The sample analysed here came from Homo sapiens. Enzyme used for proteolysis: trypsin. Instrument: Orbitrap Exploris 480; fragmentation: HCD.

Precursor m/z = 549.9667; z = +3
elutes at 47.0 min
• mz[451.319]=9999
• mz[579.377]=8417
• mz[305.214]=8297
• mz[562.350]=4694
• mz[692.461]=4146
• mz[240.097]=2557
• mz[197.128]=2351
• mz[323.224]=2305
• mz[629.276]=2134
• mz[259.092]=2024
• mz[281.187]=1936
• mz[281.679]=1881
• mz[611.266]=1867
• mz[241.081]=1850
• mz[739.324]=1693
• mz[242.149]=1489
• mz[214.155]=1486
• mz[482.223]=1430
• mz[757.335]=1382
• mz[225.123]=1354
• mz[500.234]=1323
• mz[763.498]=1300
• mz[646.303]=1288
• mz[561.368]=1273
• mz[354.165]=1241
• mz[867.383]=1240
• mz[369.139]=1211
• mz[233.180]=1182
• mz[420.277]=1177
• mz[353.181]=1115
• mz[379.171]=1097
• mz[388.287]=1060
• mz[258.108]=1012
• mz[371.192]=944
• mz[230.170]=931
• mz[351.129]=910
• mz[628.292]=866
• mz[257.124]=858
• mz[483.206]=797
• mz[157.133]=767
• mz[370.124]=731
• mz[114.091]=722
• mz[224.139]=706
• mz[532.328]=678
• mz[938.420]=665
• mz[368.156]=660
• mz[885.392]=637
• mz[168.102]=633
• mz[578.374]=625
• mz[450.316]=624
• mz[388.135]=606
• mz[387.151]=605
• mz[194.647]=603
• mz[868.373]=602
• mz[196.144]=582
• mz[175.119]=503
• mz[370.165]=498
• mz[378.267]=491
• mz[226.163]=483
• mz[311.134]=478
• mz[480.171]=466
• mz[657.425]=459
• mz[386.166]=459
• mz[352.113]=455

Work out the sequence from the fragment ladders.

The precursor appears at m/z 549.9667 with charge 3+; its neutral mass is 1646.878 Da.

Take water plus a proton (19.018) as the start and read the y series from the C-terminus:
y1 451.319: +432.301 = K(+304.21)
y2 579.377: +128.058 = Q
y3 692.461: +113.084 = L/I
y4 763.498: +71.037 = A
Mass difference, last y ion to MH+: 884.39 = residues left unassigned

b ladder, read from the N-terminal end, beginning with a proton (1.007):
b2 242.149: +241.142 = a gap that fits L/I + Q (order open)
b3 371.192: +129.043 = E
b4 500.234: +129.042 = E
b5 629.276: +129.042 = E
b6 757.335: +128.059 = Q
b7 885.392: +128.057 = Q

What the steps support is {241.142}EEEQQALQK(+304.21); they leave the rest open. Any L could be I.

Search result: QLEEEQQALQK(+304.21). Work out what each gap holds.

241.142 = QL (calculated 241.143)
Whole peptide: calculated 1646.880 Da, measured 1646.878.

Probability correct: 0.99
Annotated peaks:
- y1+ +K(+304.21), 451.32
- y1++, 226.16
- y2+ +Q, 579.38
- y3+ +L, 692.46
- y4+ +A, 763.50
- b2+ +QL, 242.15
- b3+ +E, 371.19
- b4+ +E, 500.23
- b5+ +E, 629.28
- b6+ +Q, 757.34
- b7+ +Q, 885.39
- y2-H2O+, 561.37
- y2-NH3+, 562.35
- y2-NH3++, 281.68
- b2-H2O+, 224.14
- b2-NH3+, 225.12
- b3-H2O+, 353.18
- b3-NH3+, 354.17
- b4-H2O+, 482.22
- b4-NH3+, 483.21
- b5-H2O+, 611.27
- b6-H2O+, 739.32
- b7-H2O+, 867.38
- b7-NH3+, 868.37
- b8-H2O+, 938.42
- a2+, 214.16
- internal EQ-H2O, 240.10
- internal EE-H2O, 241.08
- internal QQ, 257.12
- internal EQ, 258.11
- internal EE, 259.09
- internal EQQ-H2O, 368.16
- internal EEQ-H2O, 369.14
- internal EEE-H2O, 370.12
- internal EQQ, 386.17
- internal EEQ, 387.15
- internal EEE, 388.14
- cleaved tag, 305.21